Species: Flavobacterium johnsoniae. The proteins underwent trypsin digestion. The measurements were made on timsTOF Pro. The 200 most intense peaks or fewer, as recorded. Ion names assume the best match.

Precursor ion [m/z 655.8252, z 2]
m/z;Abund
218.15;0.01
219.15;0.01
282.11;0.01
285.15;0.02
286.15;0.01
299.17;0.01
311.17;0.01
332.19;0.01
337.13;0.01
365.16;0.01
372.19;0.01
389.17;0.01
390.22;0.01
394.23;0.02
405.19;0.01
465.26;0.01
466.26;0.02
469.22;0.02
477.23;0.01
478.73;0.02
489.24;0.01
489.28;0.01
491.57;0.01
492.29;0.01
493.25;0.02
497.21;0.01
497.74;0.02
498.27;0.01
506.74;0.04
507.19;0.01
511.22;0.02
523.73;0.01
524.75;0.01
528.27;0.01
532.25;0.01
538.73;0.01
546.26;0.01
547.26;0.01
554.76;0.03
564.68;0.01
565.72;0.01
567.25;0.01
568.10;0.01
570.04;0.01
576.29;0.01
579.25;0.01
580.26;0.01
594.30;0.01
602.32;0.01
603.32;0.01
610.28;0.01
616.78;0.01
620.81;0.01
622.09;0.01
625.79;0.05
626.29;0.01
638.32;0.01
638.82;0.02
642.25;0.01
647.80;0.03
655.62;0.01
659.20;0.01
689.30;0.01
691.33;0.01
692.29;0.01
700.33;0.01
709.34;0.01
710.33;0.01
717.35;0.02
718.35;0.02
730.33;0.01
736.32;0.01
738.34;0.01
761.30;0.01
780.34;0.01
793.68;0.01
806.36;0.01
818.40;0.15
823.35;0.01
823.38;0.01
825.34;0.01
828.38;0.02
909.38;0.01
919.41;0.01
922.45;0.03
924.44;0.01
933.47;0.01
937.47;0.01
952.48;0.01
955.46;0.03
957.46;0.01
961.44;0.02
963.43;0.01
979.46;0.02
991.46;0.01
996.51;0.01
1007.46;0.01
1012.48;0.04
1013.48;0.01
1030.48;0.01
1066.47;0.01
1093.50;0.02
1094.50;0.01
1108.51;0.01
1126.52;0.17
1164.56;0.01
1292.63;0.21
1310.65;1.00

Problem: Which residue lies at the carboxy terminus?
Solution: Lysine [K].

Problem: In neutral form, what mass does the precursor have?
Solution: The neutral mass is 1309.636 Da, from (m/z − 1.00728) × 2.

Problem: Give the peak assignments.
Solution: 218.15 y2, 332.19 y3, 602.32 y6, 717.35 y7, 818.40 y8, 955.46 y9, 1012.48 y10, 506.74 y10^2+, 1126.52 y11, 299.17 b3, 493.25 b5, 594.30 b6, 709.34 b7, 823.38 b8, 922.45 b9, 979.46 b10, 1093.50 b11, 547.26 b11^2+, 1164.56 b12, 372.19 y4-NH3, 700.33 y7-NH3, 937.47 y9-H2O, 469.22 y9-H2O^2+, 497.74 y10-H2O^2+, 1108.51 y11-H2O, 554.76 y11-H2O^2+, 576.29 b6-H2O, 692.29 b7-NH3, 961.44 b10-H2O, 538.73 b11-NH3^2+, 465.26 a5, 1310.65 precursor, 1013.48 y10 isotope, 1094.50 b11 isotope

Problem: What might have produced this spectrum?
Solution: AINGHTDNVGNAK (0.99)

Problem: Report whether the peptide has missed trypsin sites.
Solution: Zero missed sites.

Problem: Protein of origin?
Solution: Thrombospondin type 3 repeat-containing protein (SAMN05444388_10561, A0A1M5NM96), residues 654 to 666 (not unique: other genes encoding it, 1).

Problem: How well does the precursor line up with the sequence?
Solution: Theoretical m/z 655.8260; mass error -1.2 ppm.